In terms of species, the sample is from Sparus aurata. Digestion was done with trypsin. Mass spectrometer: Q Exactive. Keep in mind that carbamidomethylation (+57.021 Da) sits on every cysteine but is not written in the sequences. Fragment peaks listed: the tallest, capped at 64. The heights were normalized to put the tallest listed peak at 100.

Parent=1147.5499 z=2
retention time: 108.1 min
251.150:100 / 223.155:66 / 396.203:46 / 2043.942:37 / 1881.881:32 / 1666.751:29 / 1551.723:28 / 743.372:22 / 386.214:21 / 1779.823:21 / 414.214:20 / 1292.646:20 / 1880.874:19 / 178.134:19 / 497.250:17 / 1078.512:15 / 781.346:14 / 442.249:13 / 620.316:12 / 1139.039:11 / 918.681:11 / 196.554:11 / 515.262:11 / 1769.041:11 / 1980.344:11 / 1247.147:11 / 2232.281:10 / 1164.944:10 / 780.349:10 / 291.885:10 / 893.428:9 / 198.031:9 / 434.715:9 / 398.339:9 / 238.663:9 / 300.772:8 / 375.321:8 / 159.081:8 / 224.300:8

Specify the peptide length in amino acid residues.
Residues: 20.

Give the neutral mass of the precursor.
2293.085 Da; that is (m/z − 1.00728) times 2.

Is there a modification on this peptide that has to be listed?
No reportable modification.

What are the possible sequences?
HLYTLDSGDTINALCFSPNR (99%)

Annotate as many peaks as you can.
a2 = 223.155, b2 = 251.150, y3 = 386.214, b3-H2O = 396.203, b3 = 414.214, b4-H2O = 497.250, b4 = 515.262, y5 = 620.316, b6 = 743.372, y6 = 780.349, y7 = 893.428, y9 = 1078.512, parent-NH3++ = 1139.039, y11 = 1292.646, y14 = 1551.723, y15 = 1666.751, y16 = 1779.823, y17 = 1880.874, y17 isotope = 1881.881, y18 = 2043.942

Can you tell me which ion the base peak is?
It is b2 at m/z 251.150: the first 2 residues (HL), charge 1+.

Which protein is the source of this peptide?
Small ribosomal subunit protein RACK1 (RACK1, A0A671VDH3), residues 226 to 245.